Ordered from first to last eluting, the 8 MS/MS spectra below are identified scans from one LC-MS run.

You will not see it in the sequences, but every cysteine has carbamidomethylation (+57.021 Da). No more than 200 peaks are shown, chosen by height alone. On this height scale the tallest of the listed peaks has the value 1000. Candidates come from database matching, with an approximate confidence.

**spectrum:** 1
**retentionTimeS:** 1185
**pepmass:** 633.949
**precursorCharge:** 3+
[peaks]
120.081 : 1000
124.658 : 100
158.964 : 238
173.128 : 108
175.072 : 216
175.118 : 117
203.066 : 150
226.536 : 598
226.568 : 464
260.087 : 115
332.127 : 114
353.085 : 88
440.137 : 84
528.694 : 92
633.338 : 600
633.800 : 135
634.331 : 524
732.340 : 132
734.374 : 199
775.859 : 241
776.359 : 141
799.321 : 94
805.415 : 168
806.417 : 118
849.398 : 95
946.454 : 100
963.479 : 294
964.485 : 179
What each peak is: 734.37 is y7 | 805.42 is y8 | 963.48 is y10 | 732.34 is y15++ | 775.86 is y16++ | 849.40 is y17++ | 203.07 is b2 | 946.45 is y10-NH3 | 332.13 is b3-H2O | 175.07 is a2 | 260.09 is internal SGD | 120.08 is immonium F | 776.36 is y16++ M+1 | 806.42 is y8 M+1 | 964.49 is y10 M+1
Proposed peptide: DSFSGDAEQGTASASEGRK, 0.90
Mods: none
Calculated monoisotopic mass: 1898.8242 Da
Bonds covered: 6 of 18
From protein: phosphomevalonate kinase (FOMPIDRAFT_62407, S8DT25)

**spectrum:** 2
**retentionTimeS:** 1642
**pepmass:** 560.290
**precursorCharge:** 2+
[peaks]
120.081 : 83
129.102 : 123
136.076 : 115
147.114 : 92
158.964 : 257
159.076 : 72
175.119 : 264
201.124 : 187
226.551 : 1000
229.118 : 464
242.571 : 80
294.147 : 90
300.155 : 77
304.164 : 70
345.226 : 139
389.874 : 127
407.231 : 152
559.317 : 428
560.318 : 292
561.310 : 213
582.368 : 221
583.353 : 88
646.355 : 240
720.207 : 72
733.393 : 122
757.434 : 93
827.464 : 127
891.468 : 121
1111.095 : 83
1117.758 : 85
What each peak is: 147.11 is y1 | 294.15 is y2 | 407.23 is y3 | 646.36 is y6 | 733.39 is y7 | 891.47 is y9 | 229.12 is b2 | 300.16 is b3 | 129.10 is y1-H2O | 827.46 is y9-CH4SO | 201.12 is a2
Proposed peptide: IDASSPAALM[+15.9949]K, 0.99
Mods: oxidation on M10
Calculated monoisotopic mass: 1118.5642 Da
Bonds covered: 7 of 10
From protein: DIS3-like exonuclease 2 (FOMPIDRAFT_49092, S8G070)

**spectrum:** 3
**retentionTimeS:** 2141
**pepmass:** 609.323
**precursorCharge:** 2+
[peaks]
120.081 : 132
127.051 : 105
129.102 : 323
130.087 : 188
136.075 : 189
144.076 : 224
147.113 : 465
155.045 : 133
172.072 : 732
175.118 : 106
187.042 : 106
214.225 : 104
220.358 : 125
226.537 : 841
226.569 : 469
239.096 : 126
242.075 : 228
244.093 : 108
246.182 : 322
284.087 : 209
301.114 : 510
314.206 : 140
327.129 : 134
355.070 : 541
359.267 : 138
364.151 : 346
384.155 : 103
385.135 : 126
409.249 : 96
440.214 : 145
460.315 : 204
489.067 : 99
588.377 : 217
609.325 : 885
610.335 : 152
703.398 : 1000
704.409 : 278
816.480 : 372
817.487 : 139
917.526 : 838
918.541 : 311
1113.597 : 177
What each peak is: 147.11 is y1 | 246.18 is y2 | 359.27 is y3 | 460.32 is y4 | 588.38 is y5 | 703.40 is y6 | 816.48 is y7 | 917.53 is y8 | 172.07 is b2 | 301.11 is b3 | 129.10 is y1-H2O | 130.09 is y1-NH3 | 155.05 is b2-NH3 | 284.09 is b3-NH3 | 384.16 is b4-H2O | 385.14 is b4-NH3 | 144.08 is a2 | 609.33 is p++ | 244.09 is internal DQ | 314.21 is internal TLV | 817.49 is y7 M+1
Proposed peptide: NGETIDQTLVK, 0.99
Mods: none
Calculated monoisotopic mass: 1216.6299 Da
Bonds covered: 9 of 10

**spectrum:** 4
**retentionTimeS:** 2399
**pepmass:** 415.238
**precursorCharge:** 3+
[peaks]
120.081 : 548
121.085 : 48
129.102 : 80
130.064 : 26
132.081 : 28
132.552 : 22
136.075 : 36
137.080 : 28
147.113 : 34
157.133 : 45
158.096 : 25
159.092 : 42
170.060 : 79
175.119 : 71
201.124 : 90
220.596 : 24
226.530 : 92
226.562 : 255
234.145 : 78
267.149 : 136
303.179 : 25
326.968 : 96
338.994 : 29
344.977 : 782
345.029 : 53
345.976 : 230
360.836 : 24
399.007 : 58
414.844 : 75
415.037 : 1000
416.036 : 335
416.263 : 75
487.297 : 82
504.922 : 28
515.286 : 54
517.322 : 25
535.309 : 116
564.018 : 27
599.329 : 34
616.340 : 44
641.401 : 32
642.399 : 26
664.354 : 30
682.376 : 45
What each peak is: 175.12 is y1 | 303.18 is y2 | 487.30 is y4 | 616.34 is y5 | 515.29 is b5
Proposed peptide: KGETVLEALQR, 0.90
Mods: none
Calculated monoisotopic mass: 1242.6932 Da
Bonds covered: 5 of 10

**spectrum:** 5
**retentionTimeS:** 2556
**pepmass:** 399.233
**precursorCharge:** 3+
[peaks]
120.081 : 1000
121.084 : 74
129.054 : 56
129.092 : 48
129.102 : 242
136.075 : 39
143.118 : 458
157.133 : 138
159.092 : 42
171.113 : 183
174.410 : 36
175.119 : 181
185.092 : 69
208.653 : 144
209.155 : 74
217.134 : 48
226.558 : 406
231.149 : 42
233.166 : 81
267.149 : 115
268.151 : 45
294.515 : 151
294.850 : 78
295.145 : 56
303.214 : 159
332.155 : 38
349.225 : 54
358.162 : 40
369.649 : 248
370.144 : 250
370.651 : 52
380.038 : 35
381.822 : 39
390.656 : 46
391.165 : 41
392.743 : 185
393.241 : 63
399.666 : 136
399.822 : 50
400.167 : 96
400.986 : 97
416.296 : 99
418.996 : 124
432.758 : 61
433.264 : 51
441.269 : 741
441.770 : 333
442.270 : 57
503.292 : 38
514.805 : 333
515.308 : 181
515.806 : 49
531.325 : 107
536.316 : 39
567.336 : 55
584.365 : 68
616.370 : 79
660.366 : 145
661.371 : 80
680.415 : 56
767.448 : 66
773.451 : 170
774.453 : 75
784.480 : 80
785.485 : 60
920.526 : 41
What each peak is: 175.12 is y1 | 303.21 is y2 | 416.30 is y3 | 208.65 is y3++ | 531.33 is y4 | 660.37 is y5 | 773.45 is y6 | 920.53 is y7 | 536.32 is b4 | 358.16 is internal LED | 120.08 is immonium F | 121.08 is immonium F M+1 | 209.16 is y3++ M+1 | 661.37 is y5 M+1 | 774.45 is y6 M+1
Proposed peptide: KFFLEDLKR, 0.99
Mods: none
Calculated monoisotopic mass: 1194.6761 Da
Bonds covered: 7 of 8

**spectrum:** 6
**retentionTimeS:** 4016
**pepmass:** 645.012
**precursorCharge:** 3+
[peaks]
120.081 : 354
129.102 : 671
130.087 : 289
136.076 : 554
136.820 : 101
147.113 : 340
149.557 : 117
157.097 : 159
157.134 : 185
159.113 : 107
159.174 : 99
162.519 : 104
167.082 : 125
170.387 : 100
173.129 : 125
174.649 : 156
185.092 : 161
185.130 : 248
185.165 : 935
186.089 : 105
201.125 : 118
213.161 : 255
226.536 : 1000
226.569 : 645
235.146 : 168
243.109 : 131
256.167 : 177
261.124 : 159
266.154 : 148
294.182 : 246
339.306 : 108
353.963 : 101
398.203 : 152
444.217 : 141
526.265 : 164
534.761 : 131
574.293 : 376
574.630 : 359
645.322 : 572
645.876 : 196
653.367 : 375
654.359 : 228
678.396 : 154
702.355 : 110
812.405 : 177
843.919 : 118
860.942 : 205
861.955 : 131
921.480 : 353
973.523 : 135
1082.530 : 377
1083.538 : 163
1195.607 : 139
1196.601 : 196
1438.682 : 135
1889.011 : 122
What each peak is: 147.11 is y1 | 294.18 is y2 | 653.37 is y5 | 1082.53 is y8 | 1195.61 is y9 | 812.41 is y13++ | 860.94 is y14++ | 574.29 is y14+++ | 213.16 is b2 | 129.10 is y1-H2O | 130.09 is y1-NH3 | 185.17 is a2 | 398.20 is internal PSVN | 526.27 is internal PSVNQ | 120.08 is immonium F | 136.08 is immonium Y | 574.63 is y14+++ M+1 | 1083.54 is y8 M+1 | 1196.60 is y9 M+1
Proposed peptide: VIPSVNQIEYHPYVFK, 0.90
Mods: none
Calculated monoisotopic mass: 1932.0145 Da
Bonds covered: 7 of 15
From protein: NADP-dependent oxidoreductase domain-containing protein (FOMPIDRAFT_1024563, S8DZX5)

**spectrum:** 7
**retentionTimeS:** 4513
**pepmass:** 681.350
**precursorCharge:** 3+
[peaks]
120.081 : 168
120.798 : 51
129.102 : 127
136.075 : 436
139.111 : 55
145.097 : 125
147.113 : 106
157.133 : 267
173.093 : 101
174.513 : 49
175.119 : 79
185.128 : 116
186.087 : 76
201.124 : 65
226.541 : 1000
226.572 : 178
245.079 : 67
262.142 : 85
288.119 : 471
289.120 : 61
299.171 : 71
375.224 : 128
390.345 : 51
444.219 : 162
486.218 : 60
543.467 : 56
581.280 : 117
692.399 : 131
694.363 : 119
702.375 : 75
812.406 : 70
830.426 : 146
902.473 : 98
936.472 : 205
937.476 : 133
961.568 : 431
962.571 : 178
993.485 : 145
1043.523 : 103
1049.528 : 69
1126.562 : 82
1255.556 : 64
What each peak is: 147.11 is y1 | 262.14 is y2 | 375.22 is y3 | 692.40 is y6 | 936.47 is y8 | 830.43 is b8 | 993.49 is b9 | 129.10 is a2 | 120.08 is immonium F | 136.08 is immonium Y | 937.48 is y8 M+1
Proposed peptide: VGEKLTDSYLDEGFILDK, 0.90
Mods: none
Calculated monoisotopic mass: 2041.0256 Da
Bonds covered: 7 of 17
Further peaks fit a co-eluting peptide: ALNADQLEM[+15.9949]WYLHGPDR/3 at m/z 682.32, with 175.12 is y1 | 185.13 is b2 | 299.17 is b3 | 444.22 is y4 | 581.28 is y5 | 694.36 is y6

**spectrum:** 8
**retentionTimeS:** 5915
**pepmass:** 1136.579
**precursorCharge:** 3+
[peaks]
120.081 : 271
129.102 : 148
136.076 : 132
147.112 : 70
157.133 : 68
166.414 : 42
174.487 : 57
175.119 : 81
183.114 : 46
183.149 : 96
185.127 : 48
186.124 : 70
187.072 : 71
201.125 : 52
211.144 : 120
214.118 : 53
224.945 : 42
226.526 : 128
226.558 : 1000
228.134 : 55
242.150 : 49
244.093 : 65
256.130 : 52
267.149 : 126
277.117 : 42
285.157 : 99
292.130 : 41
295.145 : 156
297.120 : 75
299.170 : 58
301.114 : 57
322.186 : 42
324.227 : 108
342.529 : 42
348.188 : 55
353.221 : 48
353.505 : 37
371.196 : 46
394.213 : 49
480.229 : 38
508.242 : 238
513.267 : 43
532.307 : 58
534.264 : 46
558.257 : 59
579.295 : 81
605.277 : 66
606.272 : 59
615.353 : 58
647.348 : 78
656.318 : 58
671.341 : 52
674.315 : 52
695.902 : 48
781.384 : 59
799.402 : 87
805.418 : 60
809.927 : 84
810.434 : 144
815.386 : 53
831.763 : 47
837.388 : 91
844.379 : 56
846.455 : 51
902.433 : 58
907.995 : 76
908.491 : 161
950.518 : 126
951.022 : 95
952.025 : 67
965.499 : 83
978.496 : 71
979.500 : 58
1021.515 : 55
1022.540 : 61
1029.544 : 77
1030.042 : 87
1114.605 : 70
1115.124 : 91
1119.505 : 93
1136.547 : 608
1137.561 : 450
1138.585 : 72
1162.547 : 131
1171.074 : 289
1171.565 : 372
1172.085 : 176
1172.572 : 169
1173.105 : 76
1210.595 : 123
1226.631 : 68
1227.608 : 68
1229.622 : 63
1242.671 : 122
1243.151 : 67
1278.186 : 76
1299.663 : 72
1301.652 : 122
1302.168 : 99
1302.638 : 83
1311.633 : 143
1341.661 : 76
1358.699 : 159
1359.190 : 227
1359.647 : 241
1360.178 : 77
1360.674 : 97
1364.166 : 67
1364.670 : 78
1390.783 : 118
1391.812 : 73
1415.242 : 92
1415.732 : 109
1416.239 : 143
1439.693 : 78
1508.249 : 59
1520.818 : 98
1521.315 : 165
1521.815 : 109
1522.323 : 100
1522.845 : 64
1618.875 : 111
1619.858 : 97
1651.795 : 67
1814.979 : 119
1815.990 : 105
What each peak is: 147.11 is y1 | 348.19 is y3 | 532.31 is y5 | 950.52 is y18++ | 1029.54 is y20++ | 1114.61 is y22++ | 1229.62 is y24++ | 1301.65 is y26++ | 1358.70 is y27++ | 1415.24 is y28++ | 295.15 is b2 | 394.21 is b3 | 579.30 is b5 | 129.10 is y1-H2O | 267.15 is a2 | 120.08 is immonium F | 951.02 is y18++ M+1 | 1030.04 is y20++ M+1 | 1359.19 is y27++ M+1 | 1415.73 is y28++ M+1 | 1416.24 is y28++ M+2
Proposed peptide: FFVNAINGSDDGLGTPQGALRDVAFIEAALNSK, 0.90
Mods: none
Calculated monoisotopic mass: 3406.7157 Da
Bonds covered: 12 of 32
From protein: NAD-binding protein (FOMPIDRAFT_1041084, S8FUM8)

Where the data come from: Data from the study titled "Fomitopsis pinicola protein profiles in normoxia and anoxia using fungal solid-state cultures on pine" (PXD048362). Sample species: Fomitopsis pinicola. The digest was prepared with trypsin. The peptides were measured on Orbitrap Exploris 480.